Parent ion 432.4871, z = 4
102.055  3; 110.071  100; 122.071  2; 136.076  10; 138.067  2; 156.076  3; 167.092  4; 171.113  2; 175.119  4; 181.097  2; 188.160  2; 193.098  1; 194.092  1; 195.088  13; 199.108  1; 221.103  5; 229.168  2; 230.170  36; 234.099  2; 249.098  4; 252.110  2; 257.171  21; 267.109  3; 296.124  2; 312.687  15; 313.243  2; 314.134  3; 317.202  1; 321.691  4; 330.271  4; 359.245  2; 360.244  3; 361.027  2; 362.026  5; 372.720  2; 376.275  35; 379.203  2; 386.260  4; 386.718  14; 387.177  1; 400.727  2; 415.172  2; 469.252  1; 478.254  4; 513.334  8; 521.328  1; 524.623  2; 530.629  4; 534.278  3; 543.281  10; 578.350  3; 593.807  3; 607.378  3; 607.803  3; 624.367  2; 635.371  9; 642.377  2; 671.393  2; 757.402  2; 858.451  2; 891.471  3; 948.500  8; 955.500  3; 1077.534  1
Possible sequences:
1. HGGYK[+229.1629]PTDEHK[+229.1629]	99%
Formula: C71[13C]8H121N19[15N]2O22
Mass error: -0.6 ppm
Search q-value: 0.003
Organism: Gallus gallus
Order not shown by the fragments: none
Fragment matches:
376.275,y1+
513.334,y2+
257.171,y2++
642.377,y3+
321.691,y3++
757.402,y4+
379.203,y4++
858.451,y5+
955.500,y6+
478.254,y6++
530.629,y10+++
195.088,b2+
252.110,b3+
415.172,b4+
386.718,b5++
543.281,b8++
607.803,b9++
359.245,y1-NH3+
624.367,y3-H2O+
312.687,y3-H2O++
469.252,y6-H2O++
234.099,b3-H2O+
534.278,b8-H2O++
167.092,a2+
387.177,a4+
171.113,internal-PT-CO
181.097,internal-PT-H2O
199.108,internal-PT
249.098,internal-EH-H2O
267.109,internal-EH
296.124,internal-PTD-H2O
314.134,internal-PTD
521.328,internal-YK[+229.1629]
578.350,internal-GYK[+229.1629]
635.371,internal-GGYK[+229.1629]
671.393,internal-K[+229.1629]PTD
102.055,Imm-E
110.071,Imm-H
136.076,Imm-Y
230.170,tag ion

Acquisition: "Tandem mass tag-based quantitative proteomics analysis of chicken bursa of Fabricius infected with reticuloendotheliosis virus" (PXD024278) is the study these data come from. The sample material stems from Gallus gallus. Sample conditions: strain: specific-pathogen-free chicken; material: bursa of Fabricius; fraction: 8. Digestion: trypsin. Spectra were acquired by HCD fragmentation; the instrument was Q Exactive Plus.